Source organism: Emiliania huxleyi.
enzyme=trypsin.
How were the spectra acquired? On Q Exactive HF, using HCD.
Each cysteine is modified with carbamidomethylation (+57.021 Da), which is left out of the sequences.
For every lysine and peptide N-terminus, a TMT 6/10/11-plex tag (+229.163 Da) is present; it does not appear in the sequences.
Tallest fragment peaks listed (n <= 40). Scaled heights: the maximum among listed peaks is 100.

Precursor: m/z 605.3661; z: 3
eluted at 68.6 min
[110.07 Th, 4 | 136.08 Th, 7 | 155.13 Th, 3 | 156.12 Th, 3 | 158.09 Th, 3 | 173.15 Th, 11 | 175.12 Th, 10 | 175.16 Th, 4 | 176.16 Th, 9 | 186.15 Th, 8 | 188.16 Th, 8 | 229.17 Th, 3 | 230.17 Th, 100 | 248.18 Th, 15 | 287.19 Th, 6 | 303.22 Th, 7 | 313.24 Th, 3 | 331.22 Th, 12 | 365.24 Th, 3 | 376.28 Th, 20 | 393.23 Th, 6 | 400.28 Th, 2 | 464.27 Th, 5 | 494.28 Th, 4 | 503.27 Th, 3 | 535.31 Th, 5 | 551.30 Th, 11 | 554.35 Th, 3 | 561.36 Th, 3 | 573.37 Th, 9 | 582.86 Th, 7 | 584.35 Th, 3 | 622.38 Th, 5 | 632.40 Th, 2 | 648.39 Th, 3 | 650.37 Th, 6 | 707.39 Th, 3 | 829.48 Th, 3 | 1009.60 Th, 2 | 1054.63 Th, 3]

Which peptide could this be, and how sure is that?
* TYGVGPYNKK (prob. 99%)

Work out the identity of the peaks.
mz,ion
376.28,y1
554.35,y5++
582.86,y6++
632.40,y7++
331.22,b1
494.28,b2
551.30,b3
650.37,b4
707.39,b5
303.22,a1
622.38,a4
136.08,imm(Y)
230.17,intact tag